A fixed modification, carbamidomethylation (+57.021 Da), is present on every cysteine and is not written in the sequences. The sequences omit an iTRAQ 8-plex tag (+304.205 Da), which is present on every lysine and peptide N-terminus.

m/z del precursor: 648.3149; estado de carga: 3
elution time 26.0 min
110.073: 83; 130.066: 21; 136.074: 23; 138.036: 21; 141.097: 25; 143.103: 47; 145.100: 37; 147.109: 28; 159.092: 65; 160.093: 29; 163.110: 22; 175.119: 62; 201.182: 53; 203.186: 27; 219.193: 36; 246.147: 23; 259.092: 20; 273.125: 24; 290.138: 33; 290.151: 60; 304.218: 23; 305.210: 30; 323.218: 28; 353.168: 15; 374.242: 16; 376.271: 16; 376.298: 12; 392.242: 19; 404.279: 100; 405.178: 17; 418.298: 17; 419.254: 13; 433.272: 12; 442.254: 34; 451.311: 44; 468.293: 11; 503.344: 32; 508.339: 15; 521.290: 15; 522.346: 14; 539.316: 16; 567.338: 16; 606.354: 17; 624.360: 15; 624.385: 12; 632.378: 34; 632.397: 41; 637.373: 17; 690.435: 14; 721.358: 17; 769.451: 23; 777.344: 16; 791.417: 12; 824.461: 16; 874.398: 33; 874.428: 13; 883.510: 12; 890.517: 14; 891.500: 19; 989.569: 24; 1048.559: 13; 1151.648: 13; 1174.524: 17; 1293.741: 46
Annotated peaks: y1 +R at 175.12; y2 +D at 290.15; y3 +D at 405.18; y6 +SWV at 777.34; y7 +P at 874.40; y10 +GGW at 1174.52; b1 +V at 404.28; b2 +V at 503.34; b3 +E at 632.40; b4 +H at 769.45; b6 +GG at 883.51; b6^2 at 442.25; y2-NH3 at 273.13; immonium H at 110.07; immonium W at 159.09
Matches: {"VVEHGGWPSWVDDR": "99%"}
Molecular formula: C81[13C]7H127N24[15N]O25; Intensity explained: 37%; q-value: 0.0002; Source protein: Dipeptidylpeptidase IV N-terminal domain-containing protein (Ahy_A07g033768, A0A445CA43); Position in protein: 252-265; Species: Arachis hypogaea; Precursor neutral mass: 1941.923 Da

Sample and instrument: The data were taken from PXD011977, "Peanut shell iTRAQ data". Material from Arachis hypogaea was analysed. The sample: run type: fraction series; material: shell; extract: high-pH reversed-phase peptide fraction; itraq channels: mixed treatment conditions. The digestion used trypsin. Acquisition was done on TripleTOF 5600.